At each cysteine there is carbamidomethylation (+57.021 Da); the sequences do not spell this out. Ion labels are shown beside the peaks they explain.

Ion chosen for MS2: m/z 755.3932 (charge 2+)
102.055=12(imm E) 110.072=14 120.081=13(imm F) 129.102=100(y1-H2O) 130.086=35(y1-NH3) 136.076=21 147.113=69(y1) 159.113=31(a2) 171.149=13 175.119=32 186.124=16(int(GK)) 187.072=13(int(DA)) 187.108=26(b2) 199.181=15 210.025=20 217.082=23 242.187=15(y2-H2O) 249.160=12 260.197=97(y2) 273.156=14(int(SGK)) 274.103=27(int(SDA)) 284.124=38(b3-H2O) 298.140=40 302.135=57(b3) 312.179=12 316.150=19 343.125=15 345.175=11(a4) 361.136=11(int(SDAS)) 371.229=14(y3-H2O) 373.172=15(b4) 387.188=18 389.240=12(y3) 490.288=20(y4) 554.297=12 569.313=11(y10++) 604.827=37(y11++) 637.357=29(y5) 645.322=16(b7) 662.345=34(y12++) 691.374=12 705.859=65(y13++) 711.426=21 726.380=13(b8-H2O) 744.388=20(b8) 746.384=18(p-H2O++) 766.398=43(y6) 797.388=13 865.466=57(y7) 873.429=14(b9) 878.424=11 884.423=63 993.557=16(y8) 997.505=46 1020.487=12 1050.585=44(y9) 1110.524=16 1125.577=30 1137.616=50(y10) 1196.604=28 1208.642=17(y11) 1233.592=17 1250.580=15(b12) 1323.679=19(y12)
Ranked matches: {"VSDASGKVEFTELK": "99%"}
Molecular formula: C66H108N16O24
Theoretical neutral mass: 1508.7722 Da
Precursor error: -0.3 ppm
Intensity explained: 68%
Cleavages seen: 13 of 13
Precursor neutral mass: 1508.772 Da
Order not fixed by the main ion series: none
Probable second peptide in the scan: DTVAQLSNEEIHR (2+, m/z 756.38): 175.119 = y1, 217.082 = b2, 312.179 = y2, 316.150 = b3, 387.188 = b4, 797.388 = y6, 884.423 = y7, 997.505 = y8, 1196.604 = y10

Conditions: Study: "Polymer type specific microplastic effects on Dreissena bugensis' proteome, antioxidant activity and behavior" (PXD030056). Sampled organism(s): Dreissena rostriformis bugensis. Quagga mussels (Dreissena bugensis) were exposed for nine days to microplastic particles of polyamide, polyethylene terephthalate, polystyrene or polylactic acid, or to ground mussel shell as a natural particle control. Behaviour, antioxidant enzyme activity and the digestive gland proteome were compared between exposure groups. Conditions of this sample: material: digestive gland. The enzyme used for digestion was trypsin. The data come from Q Exactive HF-X.